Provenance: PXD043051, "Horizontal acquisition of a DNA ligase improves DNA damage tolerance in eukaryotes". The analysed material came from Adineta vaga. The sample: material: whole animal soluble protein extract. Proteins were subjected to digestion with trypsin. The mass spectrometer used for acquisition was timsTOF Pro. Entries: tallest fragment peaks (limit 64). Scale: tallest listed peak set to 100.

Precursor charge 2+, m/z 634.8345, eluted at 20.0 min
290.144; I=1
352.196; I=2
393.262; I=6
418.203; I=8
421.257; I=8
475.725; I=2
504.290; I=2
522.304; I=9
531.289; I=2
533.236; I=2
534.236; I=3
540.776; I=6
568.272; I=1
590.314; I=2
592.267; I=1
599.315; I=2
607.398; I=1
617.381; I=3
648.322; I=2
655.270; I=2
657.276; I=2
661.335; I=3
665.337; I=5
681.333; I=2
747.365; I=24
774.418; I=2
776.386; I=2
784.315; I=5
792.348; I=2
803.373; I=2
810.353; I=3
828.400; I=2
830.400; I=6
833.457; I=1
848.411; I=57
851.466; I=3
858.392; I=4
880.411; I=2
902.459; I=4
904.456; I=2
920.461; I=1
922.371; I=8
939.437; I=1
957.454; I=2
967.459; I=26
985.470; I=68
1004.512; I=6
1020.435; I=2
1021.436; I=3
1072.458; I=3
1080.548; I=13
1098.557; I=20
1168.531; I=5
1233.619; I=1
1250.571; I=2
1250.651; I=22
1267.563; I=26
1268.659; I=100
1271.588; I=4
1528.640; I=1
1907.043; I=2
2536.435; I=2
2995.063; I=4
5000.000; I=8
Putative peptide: AVIHTLTDQDR, almost certain, 99%
Modifications: none
Monoisotopic mass: 1267.6521 Da
Error: +1.9 ppm
Share of listed intensity explained: 70%
Backbone bonds with an ion: 8 of 10
Precursor neutral mass: 1267.654 Da
Peak identities:
290.144; I=1 = y2
352.196; I=2 = int IHT
393.262; I=6 = a4
418.203; I=8 = y3
421.257; I=8 = b4
475.725; I=2 = ?
504.290; I=2 = b5-H2O
522.304; I=9 = b5
531.289; I=2 = ?
533.236; I=2 = y4
534.236; I=3 = ?
540.776; I=6 = y9-H2O++
568.272; I=1 = ?
590.314; I=2 = y10-H2O++
592.267; I=1 = ?
599.315; I=2 = y10++
607.398; I=1 = ?
617.381; I=3 = b6-H2O
648.322; I=2 = ?
655.270; I=2 = ?
657.276; I=2 = ?
661.335; I=3 = ?
665.337; I=5 = ?
681.333; I=2 = ?
747.365; I=24 = y6
774.418; I=2 = ?
776.386; I=2 = ?
784.315; I=5 = ?
792.348; I=2 = ?
803.373; I=2 = ?
810.353; I=3 = ?
828.400; I=2 = ?
830.400; I=6 = y7-H2O
833.457; I=1 = b8-H2O
848.411; I=57 = y7
851.466; I=3 = b8
858.392; I=4 = ?
880.411; I=2 = ?
902.459; I=4 = ?
904.456; I=2 = ?
920.461; I=1 = ?
922.371; I=8 = ?
939.437; I=1 = ?
957.454; I=2 = ?
967.459; I=26 = y8-H2O
985.470; I=68 = y8
1004.512; I=6 = ?
1020.435; I=2 = ?
1021.436; I=3 = ?
1072.458; I=3 = ?
1080.548; I=13 = y9-H2O
1098.557; I=20 = y9
1168.531; I=5 = ?
1233.619; I=1 = ?
1250.571; I=2 = ?
1250.651; I=22 = ?
1267.563; I=26 = ?
1268.659; I=100 = prec
1271.588; I=4 = ?
1528.640; I=1 = ?
1907.043; I=2 = ?
2536.435; I=2 = ?
2995.063; I=4 = ?
5000.000; I=8 = ?